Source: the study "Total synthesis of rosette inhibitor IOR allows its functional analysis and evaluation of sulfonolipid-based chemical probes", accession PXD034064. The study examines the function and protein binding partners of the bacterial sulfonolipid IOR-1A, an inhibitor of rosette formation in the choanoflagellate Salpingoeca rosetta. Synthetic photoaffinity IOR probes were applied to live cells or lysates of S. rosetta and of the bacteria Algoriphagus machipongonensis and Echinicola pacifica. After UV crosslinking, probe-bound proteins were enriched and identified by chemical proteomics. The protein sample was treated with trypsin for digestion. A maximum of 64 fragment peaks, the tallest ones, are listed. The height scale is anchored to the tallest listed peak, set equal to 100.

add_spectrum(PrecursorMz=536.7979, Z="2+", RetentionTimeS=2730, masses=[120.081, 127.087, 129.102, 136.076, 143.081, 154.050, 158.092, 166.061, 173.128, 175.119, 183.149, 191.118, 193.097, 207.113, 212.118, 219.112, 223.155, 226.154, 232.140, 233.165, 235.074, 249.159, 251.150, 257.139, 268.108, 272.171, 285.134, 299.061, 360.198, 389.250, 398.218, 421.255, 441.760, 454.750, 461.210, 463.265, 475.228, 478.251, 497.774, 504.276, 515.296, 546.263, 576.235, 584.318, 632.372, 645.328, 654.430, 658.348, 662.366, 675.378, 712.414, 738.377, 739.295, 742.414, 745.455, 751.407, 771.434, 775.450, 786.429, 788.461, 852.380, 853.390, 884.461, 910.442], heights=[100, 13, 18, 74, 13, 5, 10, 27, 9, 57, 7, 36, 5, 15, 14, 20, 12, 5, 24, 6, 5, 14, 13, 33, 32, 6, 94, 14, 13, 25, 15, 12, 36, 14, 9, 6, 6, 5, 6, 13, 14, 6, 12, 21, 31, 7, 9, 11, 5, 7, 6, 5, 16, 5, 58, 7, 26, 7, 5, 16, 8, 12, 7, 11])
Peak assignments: 175.119 is y1, 389.250 is y3, 504.276 is y4, 675.378 is y5, 788.461 is y6, 463.265 is y7²⁺, 285.134 is b2, 398.218 is b3, 158.092 is y1-NH3, 658.348 is y5-NH3, 771.434 is y6-NH3, 454.750 is y7-NH3²⁺, 257.139 is a2, 120.081 is imm(F)
Candidates: {"FHLK[Carbamyl]DTLR": "90%"}
PTMs: carbamylation on K4
Molecular formula: C48H77N15O13
Theoretical neutral mass: 1071.5825 Da
Bonds covered: 6 of 7
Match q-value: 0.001
Protein match: Poly A polymerase head domain-containing protein (PTSG_07347, F2UJ56)
Location: 38-45
Protein's organism: Salpingoeca rosetta
Neutral mass: 1071.581 Da
Order not fixed by the main ion series: T6-L7